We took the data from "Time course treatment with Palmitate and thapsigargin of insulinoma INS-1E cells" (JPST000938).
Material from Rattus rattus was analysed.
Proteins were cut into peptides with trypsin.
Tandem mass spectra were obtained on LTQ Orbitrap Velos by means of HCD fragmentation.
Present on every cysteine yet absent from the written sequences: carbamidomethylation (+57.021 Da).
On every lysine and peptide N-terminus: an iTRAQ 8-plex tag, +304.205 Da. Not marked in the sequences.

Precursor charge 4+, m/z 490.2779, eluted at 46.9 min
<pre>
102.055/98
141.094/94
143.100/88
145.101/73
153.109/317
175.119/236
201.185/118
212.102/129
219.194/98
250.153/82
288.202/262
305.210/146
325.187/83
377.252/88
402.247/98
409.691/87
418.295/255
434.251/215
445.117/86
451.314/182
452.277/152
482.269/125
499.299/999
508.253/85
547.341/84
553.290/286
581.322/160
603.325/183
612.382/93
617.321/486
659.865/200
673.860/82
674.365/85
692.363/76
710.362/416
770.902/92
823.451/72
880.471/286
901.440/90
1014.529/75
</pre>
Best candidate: LSAEERDQLLPNLR 0.99
Modifications: only the fixed ones | Formula: C77[13C]7H144N25[15N]O27 | Bond coverage: 8 of 13 | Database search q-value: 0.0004 | Protein: Pterin-4-alpha-carbinolamine dehydratase (Pcbd1, P61459) | Residues the ladder does not order: S2-D7
Assigned peaks:
<pre>
102.055/98 [imm(E)]
141.094/94 [?]
143.100/88 [?]
145.101/73 [?]
153.109/317 [?]
175.119/236 [y1]
201.185/118 [?]
212.102/129 [int. PN]
219.194/98 [?]
250.153/82 [y4^2+]
288.202/262 [y2]
305.210/146 [tag ion]
325.187/83 [int. LPN]
377.252/88 [?]
402.247/98 [y3]
409.691/87 [?]
418.295/255 [b1]
434.251/215 [?]
445.117/86 [?]
451.314/182 [?]
452.277/152 [?]
482.269/125 [y4-NH3]
499.299/999 [y4]
508.253/85 [?]
547.341/84 [?]
553.290/286 [b7^2+]
581.322/160 [?]
603.325/183 [?]
612.382/93 [y5]
617.321/486 [b8^2+]
659.865/200 [?]
673.860/82 [b9^2+]
674.365/85 [b9^2+ iso1]
692.363/76 [?]
710.362/416 [?]
770.902/92 [y13^2+]
823.451/72 [?]
880.471/286 [?]
901.440/90 [?]
1014.529/75 [?]
</pre>